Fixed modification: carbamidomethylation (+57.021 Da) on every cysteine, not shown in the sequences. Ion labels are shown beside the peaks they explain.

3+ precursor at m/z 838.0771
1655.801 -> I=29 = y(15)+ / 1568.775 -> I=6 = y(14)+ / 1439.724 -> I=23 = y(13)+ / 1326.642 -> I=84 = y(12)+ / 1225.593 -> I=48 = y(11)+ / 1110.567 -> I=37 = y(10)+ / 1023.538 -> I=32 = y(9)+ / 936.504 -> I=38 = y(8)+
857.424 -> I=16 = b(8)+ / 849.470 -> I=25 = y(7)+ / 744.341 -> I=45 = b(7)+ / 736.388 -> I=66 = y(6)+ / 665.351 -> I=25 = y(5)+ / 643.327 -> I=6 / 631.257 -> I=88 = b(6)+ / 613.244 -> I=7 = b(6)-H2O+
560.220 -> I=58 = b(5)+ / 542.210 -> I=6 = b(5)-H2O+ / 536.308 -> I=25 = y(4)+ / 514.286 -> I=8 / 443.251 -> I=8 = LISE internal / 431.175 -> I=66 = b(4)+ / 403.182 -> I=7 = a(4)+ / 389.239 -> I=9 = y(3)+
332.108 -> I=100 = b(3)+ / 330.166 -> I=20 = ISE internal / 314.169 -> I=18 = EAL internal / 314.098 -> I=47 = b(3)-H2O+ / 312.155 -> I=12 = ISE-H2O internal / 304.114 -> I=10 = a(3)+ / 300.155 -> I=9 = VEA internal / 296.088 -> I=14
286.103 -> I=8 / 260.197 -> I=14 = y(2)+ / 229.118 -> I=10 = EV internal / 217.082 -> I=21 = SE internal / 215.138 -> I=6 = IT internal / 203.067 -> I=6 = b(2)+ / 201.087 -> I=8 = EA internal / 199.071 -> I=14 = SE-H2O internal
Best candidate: (fo)-SSEVEALISEITDSSSIAEFELK
Est. probability: 0.80
Alternatives: S(fo)SEVEALISEITDSSSIAEFELK, probability 0.05; SS(fo)EVEALISEITDSSSIAEFELK, probability 0.05
Observed mass: 2511.209 Da

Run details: The sample material stems from Arabidopsis thaliana. Conditions of this sample: strain: Col-0; material: root; treatment: biotin 150 µM, 1 h; extract: streptavidin pull-down of biotinylated proteins. Cleavage enzyme: trypsin. Acquisition instrument: Q Exactive HF. Charge deconvolution was applied to those fragments whose charge was readable.